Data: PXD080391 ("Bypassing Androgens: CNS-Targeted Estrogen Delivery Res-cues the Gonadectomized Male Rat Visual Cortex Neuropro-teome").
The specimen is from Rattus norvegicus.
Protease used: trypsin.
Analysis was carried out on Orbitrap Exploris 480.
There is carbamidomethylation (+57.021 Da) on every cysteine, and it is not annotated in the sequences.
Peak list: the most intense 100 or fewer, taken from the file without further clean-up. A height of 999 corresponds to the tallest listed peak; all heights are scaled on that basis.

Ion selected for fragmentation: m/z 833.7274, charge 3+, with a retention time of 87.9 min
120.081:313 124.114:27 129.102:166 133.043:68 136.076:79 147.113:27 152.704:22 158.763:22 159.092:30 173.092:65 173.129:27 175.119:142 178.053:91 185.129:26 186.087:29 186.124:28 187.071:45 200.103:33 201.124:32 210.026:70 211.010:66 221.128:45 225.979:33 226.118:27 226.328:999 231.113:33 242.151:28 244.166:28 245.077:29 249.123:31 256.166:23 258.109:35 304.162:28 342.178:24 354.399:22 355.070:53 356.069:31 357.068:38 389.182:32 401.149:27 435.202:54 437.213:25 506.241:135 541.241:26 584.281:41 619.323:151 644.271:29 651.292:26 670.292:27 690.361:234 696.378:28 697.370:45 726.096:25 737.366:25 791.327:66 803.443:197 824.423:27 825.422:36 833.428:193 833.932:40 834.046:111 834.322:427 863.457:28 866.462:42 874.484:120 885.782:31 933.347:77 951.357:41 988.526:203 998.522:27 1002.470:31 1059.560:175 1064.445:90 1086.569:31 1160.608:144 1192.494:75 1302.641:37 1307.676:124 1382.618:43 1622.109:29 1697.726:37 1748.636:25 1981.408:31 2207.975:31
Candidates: {"EGMTKDECLQFTANALALAMER": "99%"}
Precursor mass error: +0.0 ppm; Matched intensity: 45%; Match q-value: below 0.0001; Observed mass: 2498.160 Da; Stretches of unproven order: E1-G2, M3-E7
Peaks accounted for: 175.119 = y1, 304.162 = y2, 435.202 = y3, 506.241 = y4, 619.323 = y5, 690.361 = y6, 803.443 = y7, 874.484 = y8, 988.526 = y9, 1059.560 = y10, 1160.608 = y11, 1307.676 = y12, 187.071 = b2, 791.327 = b7, 951.357 = b8, 1064.445 = b9, 1192.494 = b10, 670.292 = b11++, 401.149 = b4-H2O, 644.271 = b6-H2O, 933.347 = b8-H2O, 173.092 = internal TA, 185.129 = internal AL, 186.087 = internal AN, 221.128 = internal FT-CO, 231.113 = internal FT-H2O, 242.151 = internal LQ, 245.077 = internal DE, 249.123 = internal FT, 256.166 = internal ALA, 120.081 = imm F, 133.043 = imm C(cam)